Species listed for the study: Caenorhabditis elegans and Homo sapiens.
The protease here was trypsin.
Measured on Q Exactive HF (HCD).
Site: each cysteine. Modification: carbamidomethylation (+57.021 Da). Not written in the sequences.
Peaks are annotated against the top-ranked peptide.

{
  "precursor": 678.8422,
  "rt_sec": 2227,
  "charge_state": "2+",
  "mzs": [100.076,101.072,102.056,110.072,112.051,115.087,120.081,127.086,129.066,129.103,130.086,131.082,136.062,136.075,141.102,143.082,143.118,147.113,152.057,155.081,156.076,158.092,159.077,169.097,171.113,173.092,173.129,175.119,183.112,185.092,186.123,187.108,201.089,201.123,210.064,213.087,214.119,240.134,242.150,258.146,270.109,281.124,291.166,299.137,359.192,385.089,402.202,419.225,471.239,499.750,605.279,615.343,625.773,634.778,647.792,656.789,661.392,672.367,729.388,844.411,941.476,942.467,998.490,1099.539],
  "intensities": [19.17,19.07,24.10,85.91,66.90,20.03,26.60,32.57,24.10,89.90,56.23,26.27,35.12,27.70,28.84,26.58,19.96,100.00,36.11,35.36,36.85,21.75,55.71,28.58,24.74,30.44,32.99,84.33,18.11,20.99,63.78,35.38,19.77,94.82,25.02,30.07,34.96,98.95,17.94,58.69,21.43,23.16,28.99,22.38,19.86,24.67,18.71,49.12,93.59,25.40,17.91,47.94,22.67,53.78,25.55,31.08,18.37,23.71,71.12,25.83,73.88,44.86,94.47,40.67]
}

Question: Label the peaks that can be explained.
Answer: [(147.113, "y1"), (240.134, "b3-H2O"), (998.490, "y11"), (471.239, "y10^2"), (129.103, "y1-H2O"), (941.476, "y10"), (729.388, "y8"), (258.146, "b3"), (130.086, "y1-NH3"), (159.077, "b2"), (419.225, "y4"), (615.343, "y6"), (1099.539, "y12"), (291.166, "y3"), (131.082, "a2"), (844.411, "y9"), (499.750, "y11^2"), (672.367, "y7"), (270.109, "int. GPD"), (359.192, "b4"), (101.072, "imm Q"), (402.202, "y4-NH3")]

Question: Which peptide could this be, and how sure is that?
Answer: ASVTGPDGGPVQGSK
Est. probability: 99%
Close rivals: none close

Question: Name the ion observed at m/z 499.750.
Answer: It is y11^2 at m/z 499.750: the last 11 residues (GPDGGPVQGSK), charge 2+.